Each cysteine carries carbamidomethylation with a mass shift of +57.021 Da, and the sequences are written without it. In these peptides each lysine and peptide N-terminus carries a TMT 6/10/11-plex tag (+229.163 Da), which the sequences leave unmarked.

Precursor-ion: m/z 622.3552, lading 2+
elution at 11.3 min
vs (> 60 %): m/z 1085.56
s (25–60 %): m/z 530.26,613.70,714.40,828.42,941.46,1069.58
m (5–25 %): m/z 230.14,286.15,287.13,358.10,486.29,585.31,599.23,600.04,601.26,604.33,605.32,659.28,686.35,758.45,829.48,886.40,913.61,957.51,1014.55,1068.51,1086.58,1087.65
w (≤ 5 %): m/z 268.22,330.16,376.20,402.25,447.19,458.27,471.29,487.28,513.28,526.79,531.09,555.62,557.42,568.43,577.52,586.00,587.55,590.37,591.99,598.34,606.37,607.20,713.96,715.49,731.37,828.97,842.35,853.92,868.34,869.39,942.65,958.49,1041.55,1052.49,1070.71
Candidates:
- GAQVENIQR (99%)
Modified residues: only the fixed ones
Formula: C49[13C]4H91N16[15N]O17
Monoisotopic mass: 1242.6883 Da
Mass error: +6.0 ppm
Cleavages seen: 8 of 8
Protein: DNA helicase II (uvrD, P03018)
Taxon: Escherichia coli
Precursor neutral mass: 1242.696 Da
Fragment annotation: 286.15 -> y2-NH3+, 287.13 -> b1+, 358.10 -> b2+, 458.27 -> a3+, 486.29 -> b3+, 487.28 -> b3+ isotope, 513.28 -> y4-NH3+, 530.26 -> y4+, 531.09 -> y4+ isotope, 568.43 -> b4-NH3+, 585.31 -> b4+, 613.70 -> parent-H2O++, 659.28 -> y5+, 686.35 -> a5+, 714.40 -> b5+, 715.49 -> b5+ isotope, 758.45 -> y6+, 828.42 -> b6+, 868.34 -> y7-H2O+, 869.39 -> y7-NH3+, 886.40 -> y7+, 941.46 -> b7+, 942.65 -> b7+ isotope, 957.51 -> y8+, 958.49 -> y8+ isotope, 1041.55 -> a8+, 1052.49 -> b8-NH3+, 1069.58 -> b8+, 1070.71 -> b8+ isotope

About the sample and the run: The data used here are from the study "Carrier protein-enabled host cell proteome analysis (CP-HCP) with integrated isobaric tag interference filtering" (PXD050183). The sample under study is from Escherichia coli. Recorded for this sample: strain: DH5-alpha; material: cell lysate digest; medium: LB broth. Digestion was done with trypsin. Which instrument and fragmentation? Orbitrap Fusion and CID. MS2 resolution: low (0.5 m/z tolerance).